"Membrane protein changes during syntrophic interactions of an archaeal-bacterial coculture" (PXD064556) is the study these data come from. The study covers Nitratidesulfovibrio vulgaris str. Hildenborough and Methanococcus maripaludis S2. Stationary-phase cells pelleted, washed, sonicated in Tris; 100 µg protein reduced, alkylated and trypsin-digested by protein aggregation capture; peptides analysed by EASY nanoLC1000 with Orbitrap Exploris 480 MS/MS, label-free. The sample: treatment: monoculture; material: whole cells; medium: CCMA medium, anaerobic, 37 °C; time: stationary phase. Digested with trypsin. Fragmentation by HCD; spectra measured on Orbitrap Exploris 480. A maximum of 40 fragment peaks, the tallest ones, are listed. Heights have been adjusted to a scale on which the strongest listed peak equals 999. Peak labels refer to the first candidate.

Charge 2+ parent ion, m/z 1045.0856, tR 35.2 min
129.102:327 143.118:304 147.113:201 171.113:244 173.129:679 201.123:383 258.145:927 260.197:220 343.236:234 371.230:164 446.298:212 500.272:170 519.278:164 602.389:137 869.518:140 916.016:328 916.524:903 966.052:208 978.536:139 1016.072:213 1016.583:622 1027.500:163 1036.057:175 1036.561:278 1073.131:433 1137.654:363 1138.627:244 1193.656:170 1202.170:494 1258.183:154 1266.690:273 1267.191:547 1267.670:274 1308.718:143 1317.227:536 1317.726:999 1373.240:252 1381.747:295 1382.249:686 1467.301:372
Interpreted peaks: 147.113 (y1); 519.278 (y4); 1016.583 (y17^2); 171.113 (b2); 371.230 (b4); 869.518 (b8); 129.102 (y1-H2O); 143.118 (a2); 343.236 (a4); 1036.561 (prec-NH3^2)
Proposed peptide: GILSQEKIDVFNLIDEKK
Reliability: highly likely, 85%
Next best: none of these (less likely, 15%)
Modified residues: none
Cleavages seen: 6 of 17
Taxon: Methanococcus maripaludis
Neutral mass: 2088.157 Da
Residues whose order the peaks leave open: L3-S4, Q5-I8, D9-I14, D15-K17